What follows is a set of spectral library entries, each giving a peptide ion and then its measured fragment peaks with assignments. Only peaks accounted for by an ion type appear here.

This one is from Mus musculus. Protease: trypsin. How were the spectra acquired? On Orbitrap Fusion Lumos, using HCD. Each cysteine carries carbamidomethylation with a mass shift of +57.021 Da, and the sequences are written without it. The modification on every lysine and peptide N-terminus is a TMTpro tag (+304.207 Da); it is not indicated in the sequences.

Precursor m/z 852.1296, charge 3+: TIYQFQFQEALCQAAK
[
peak 101.071 I=86 [Q immonium]
peak 120.081 I=622 [F immonium]
peak 136.076 I=223 [Y immonium]
peak 305.214 I=377 [cleaved tag]
peak 451.320 I=999 [y(1)]
peak 519.347 I=412 [b(2)]
peak 522.357 I=914 [y(2)]
peak 593.396 I=409 [y(3)]
peak 682.412 I=333 [b(3)]
peak 810.470 I=935 [b(4)]
peak 881.481 I=402 [y(5)]
peak 957.540 I=426 [b(5)]
peak 1085.594 I=671 [b(6)]
peak 1232.672 I=203 [b(7)]
]
Assignment confidence: 0.99

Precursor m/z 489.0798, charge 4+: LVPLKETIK
[
peak 102.055 I=10 [E immonium]
peak 183.149 I=49 [int(PL-CO)]
peak 211.144 I=22 [int(PL)]
peak 305.215 I=193 [cleaved tag]
peak 390.304 I=265 [a(1)]
peak 418.299 I=999 [b(1)]
peak 451.320 I=260 [y(1)]
peak 517.368 I=379 [b(2)]
peak 562.353 I=32 [int(KE)]
peak 564.405 I=99 [y(2)]
peak 580.407 I=87 [b(5)++]
peak 604.898 I=11 [y(5)-H2O++]
peak 613.903 I=41 [y(5)++]
peak 643.448 I=21 [int(PLK)]
peak 644.930 I=43 [b(6)++]
peak 665.453 I=42 [y(3)]
peak 686.448 I=29 [b(7)-H2O++]
peak 695.453 I=15 [b(7)++]
peak 727.506 I=11 [b(4)]
peak 772.490 I=12 [int(PLKE)]
peak 776.485 I=13 [y(4)-H2O]
peak 794.496 I=20 [y(4)]
]
Assignment confidence: 0.99

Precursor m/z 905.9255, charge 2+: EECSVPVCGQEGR
[
peak 112.087 I=45 [R-NH3 immonium]
peak 175.119 I=145 [y(1)]
peak 232.141 I=354 [y(2)]
peak 346.117 I=105 [int(CGQ)]
peak 357.159 I=148 [int(PVC)]
peak 406.262 I=85 [a(1)]
peak 434.258 I=277 [b(1)]
peak 475.161 I=79 [int(CGQE)]
peak 535.306 I=57 [a(2)]
peak 542.238 I=117 [int(PVCGQ)]
peak 546.264 I=161 [y(5)]
peak 563.300 I=110 [b(2)]
peak 671.283 I=116 [int(PVCGQE)]
peak 689.269 I=101 [y(6)-NH3]
peak 695.332 I=94 [a(3)]
peak 706.295 I=106 [y(6)]
peak 723.332 I=184 [b(3)]
peak 782.369 I=113 [a(4)]
peak 792.351 I=143 [b(4)-H2O]
peak 810.366 I=466 [b(4)]
peak 881.436 I=244 [a(5)]
peak 885.391 I=310 [y(8)-NH3]
peak 891.418 I=148 [b(5)-H2O]
peak 902.415 I=999 [y(8)]
peak 909.433 I=501 [b(5)]
peak 1001.482 I=177 [y(9)]
peak 1088.514 I=182 [y(10)]
peak 1105.558 I=57 [b(7)]
peak 1248.546 I=326 [y(11)]
peak 1377.593 I=293 [y(12)]
]
Assignment confidence: 0.99

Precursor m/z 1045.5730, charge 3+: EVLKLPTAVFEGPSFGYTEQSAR
[
peak 120.081 I=108 [F immonium]
peak 175.119 I=261 [y(1)]
peak 305.215 I=259 [cleaved tag]
peak 333.189 I=122 [y(3)]
peak 406.262 I=106 [a(1)]
peak 434.258 I=681 [b(1)]
peak 461.248 I=284 [y(4)]
peak 533.327 I=469 [b(2)]
peak 539.860 I=808 [b(4)++]
peak 546.395 I=146 [int(LK)]
peak 596.403 I=999 [b(5)++]
peak 646.410 I=502 [b(3)]
peak 691.338 I=139 [y(6)]
peak 695.453 I=231 [b(7)++]
peak 695.954 I=358 [b(7)++ iso1]
peak 721.964 I=176 [b(8)-H2O++]
peak 730.972 I=494 [b(8)++]
peak 780.507 I=395 [b(9)++]
peak 781.006 I=447 [b(9)++ iso1]
peak 911.424 I=343 [y(8)]
peak 1058.490 I=177 [y(9)]
peak 1078.719 I=249 [b(4)]
peak 1145.523 I=150 [y(10)]
peak 1191.799 I=95 [b(5)]
peak 1192.804 I=125 [b(5) iso1]
peak 1242.580 I=328 [y(11)]
peak 1243.578 I=364 [y(11) iso1]
peak 1299.599 I=726 [y(12)]
peak 1300.600 I=787 [y(12) iso1]
peak 1428.640 I=255 [y(13)]
peak 1429.639 I=311 [y(13) iso1]
peak 1575.715 I=254 [y(14)]
peak 1576.713 I=381 [y(14) iso1]
peak 1674.779 I=98 [y(15)]
peak 1675.781 I=165 [y(15) iso1]
peak 1943.908 I=145 [y(18)]
]
Assignment confidence: 0.99

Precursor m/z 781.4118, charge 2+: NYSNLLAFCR
[
peak 120.081 I=217 [F immonium]
peak 136.075 I=114 [Y immonium]
peak 158.093 I=137 [y(1)-NH3]
peak 175.119 I=637 [y(1)]
peak 305.215 I=325 [cleaved tag]
peak 318.124 I=520 [y(2)-NH3]
peak 335.150 I=202 [y(2)]
peak 391.263 I=125 [a(1)]
peak 419.258 I=530 [b(1)]
peak 465.193 I=329 [y(3)-NH3]
peak 482.220 I=241 [y(3)]
peak 536.231 I=127 [y(4)-NH3]
peak 553.256 I=309 [y(4)]
peak 554.328 I=131 [a(2)]
peak 582.320 I=264 [b(2)]
peak 666.339 I=247 [y(5)]
peak 669.354 I=172 [b(3)]
peak 772.898 I=389 [precursor-NH3++]
peak 779.425 I=235 [y(6)]
peak 783.397 I=999 [b(4)]
peak 868.485 I=213 [a(5)]
peak 876.441 I=172 [y(7)-NH3]
peak 893.468 I=276 [y(7)]
peak 896.482 I=970 [b(5)]
peak 980.498 I=410 [y(8)]
peak 1009.566 I=624 [b(6)]
peak 1080.604 I=407 [b(7)]
peak 1143.563 I=644 [y(9)]
]
Assignment confidence: 0.99